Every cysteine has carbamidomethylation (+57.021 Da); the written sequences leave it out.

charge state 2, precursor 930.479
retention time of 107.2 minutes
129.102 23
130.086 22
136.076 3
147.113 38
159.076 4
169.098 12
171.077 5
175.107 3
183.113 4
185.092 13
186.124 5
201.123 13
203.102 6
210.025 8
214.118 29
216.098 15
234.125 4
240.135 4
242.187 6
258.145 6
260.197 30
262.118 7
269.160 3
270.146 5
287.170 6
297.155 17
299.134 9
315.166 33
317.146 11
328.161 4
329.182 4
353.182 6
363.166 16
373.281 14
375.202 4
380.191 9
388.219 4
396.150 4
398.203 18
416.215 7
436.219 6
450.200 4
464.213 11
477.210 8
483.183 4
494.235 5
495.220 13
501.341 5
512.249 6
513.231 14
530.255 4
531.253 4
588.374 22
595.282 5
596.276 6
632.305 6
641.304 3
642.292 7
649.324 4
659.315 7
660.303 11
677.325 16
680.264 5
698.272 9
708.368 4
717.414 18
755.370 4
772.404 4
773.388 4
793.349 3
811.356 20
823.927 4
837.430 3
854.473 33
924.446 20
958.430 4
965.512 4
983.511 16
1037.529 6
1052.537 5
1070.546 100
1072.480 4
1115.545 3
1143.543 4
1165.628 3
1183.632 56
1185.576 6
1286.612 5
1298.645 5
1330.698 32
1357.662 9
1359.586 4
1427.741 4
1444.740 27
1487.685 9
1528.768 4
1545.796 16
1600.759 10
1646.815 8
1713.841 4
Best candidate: GGVTTNFISEHESQLLK (0.99)
Matched intensity: 76%
Cleavages seen: 14 of 16
Protein match: Methylcrotonoyl-coa carboxylase biotinylated subunitprotein-like protein (LtaPh_3136200, A0A640KPA4)
Protein positions: 501-517
Precursor neutral mass: 1858.943 Da
Order not fixed by the main ion series: G1-V3
Identified fragments: 1070.55 -> y9; 1183.63 -> y10; 147.11 -> y1; 854.47 -> y7; 315.17 -> b4; 1330.70 -> y11; 260.20 -> y2; 214.12 -> b3; 1444.74 -> y12; 129.10 -> y1-H2O; 588.37 -> y5; 130.09 -> y1-NH3; 398.20 -> b5-H2O; 717.41 -> y6; 297.16 -> b4-H2O; 1545.80 -> y13; 363.17 -> internal TNF; 677.33 -> b7; 983.51 -> y8; 216.10 -> internal TN; 373.28 -> y3; 513.23 -> b6-NH3; 201.12 -> internal VT; 185.09 -> internal TT-H2O; 464.21 -> internal TTNF; 660.30 -> b7-NH3; 317.15 -> internal TTN; 1600.76 -> b15; 1487.69 -> b14; 299.13 -> internal TTN-H2O; 262.12 -> internal NF; 659.32 -> b7-H2O; 416.22 -> b5; 512.25 -> b6-H2O; 258.15 -> internal GVT; 287.17 -> a4; 203.10 -> internal TT; 242.19 -> y2-H2O; 1052.54 -> y9-H2O; 186.12 -> a3; 501.34 -> y4; 1713.84 -> b16; 183.11 -> internal VT-H2O; 483.18 -> internal SEHE; 375.20 -> internal NFI; 1528.77 -> y13-NH3; 965.51 -> y8-H2O; 530.26 -> b6; 1143.54 -> b11; 772.40 -> b8-H2O; 388.22 -> a5; 234.13 -> internal NF-CO; 823.93 -> y14(2+); 396.15 -> internal EHE; 329.18 -> internal SQL; 240.14 -> internal GVT-H2O; 1115.55 -> a11; 175.11 -> internal TT-CO; 1165.63 -> y10-H2O

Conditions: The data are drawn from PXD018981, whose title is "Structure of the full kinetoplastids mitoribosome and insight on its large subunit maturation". Organisms in this study: Leishmania tarentolae and Trypanosoma cruzi cruzi. Protein cleavage by trypsin. Recorded with HCD fragmentation (instrument: Q Exactive).